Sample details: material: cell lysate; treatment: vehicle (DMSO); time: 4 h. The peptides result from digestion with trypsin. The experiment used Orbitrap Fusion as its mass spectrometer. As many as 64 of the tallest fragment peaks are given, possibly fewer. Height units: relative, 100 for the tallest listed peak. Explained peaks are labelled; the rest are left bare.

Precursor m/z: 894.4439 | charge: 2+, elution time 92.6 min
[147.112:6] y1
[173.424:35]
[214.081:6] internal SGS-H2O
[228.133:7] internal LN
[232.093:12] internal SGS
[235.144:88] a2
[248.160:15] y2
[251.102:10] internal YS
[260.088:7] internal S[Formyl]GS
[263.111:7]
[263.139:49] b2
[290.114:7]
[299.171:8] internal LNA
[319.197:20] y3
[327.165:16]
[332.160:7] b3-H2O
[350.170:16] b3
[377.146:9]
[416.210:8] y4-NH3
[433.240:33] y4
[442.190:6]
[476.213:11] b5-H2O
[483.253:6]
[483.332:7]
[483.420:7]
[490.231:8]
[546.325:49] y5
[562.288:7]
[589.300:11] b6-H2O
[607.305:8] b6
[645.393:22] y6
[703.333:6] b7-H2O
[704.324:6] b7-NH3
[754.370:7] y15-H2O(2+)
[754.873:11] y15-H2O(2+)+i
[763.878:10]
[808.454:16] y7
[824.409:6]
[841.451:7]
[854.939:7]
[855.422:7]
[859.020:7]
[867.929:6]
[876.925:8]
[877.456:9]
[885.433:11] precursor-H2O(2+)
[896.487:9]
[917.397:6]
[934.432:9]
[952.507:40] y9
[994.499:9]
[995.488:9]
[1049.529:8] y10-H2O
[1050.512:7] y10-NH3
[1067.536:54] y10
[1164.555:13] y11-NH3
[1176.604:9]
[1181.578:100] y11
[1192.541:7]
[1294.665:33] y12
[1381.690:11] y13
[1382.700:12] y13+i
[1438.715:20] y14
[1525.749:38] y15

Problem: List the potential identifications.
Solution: VYSGSLNS[Formyl]GSYVLNATK
Confidence in the match: 90%
Other candidates: none

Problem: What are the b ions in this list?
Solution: b2, b3 and b6.

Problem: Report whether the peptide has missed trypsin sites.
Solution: None were missed.

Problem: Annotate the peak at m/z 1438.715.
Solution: Peak m/z 1438.715 -> y14: the last 14 residues (GSLNSGSYVLNATK), charge 1+.